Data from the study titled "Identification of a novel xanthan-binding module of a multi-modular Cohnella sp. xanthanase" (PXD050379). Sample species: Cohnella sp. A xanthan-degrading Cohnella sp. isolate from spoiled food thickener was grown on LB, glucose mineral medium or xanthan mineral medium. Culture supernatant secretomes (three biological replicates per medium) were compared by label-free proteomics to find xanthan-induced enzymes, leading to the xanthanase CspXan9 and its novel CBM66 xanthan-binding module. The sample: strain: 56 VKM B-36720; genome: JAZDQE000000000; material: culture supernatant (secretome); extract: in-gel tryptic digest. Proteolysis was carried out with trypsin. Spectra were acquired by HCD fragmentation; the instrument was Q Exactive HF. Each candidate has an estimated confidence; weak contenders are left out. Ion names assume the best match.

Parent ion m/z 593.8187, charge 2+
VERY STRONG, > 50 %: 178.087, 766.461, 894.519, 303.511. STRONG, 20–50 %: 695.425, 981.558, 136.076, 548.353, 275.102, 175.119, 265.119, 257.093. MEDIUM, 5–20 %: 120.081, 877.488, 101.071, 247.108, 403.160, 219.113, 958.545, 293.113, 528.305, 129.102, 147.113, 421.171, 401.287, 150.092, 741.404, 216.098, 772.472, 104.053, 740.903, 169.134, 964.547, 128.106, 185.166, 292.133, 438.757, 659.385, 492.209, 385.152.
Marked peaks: 175.119 [y1], 401.287 [y3], 548.353 [y4], 695.425 [y5], 766.461 [y6], 894.519 [y7], 981.558 [y8], 293.113 [b2], 421.171 [b3], 492.209 [b4], 877.488 [y7-NH3], 275.102 [b2-H2O], 403.160 [b3-H2O], 178.087 [a1], 265.119 [a2], 216.098 [internal SQ], 219.113 [internal AF], 101.071 [imm Q], 120.081 [imm F], 136.076 [imm Y]
Peptide candidates:
1. (ac)-YSQAFFILR: probable
Modified residues: acetylation on the N-terminus
Calculated monoisotopic mass: 1185.6182 Da
Precursor mass error: +3.9 ppm
Matched intensity: 70%
Bond coverage: 7 of 8
Protein match: DUF975 family protein (KB449_28400, A0ABT6TPV3)
Protein positions: 118-126
Order not fixed by the main ion series: none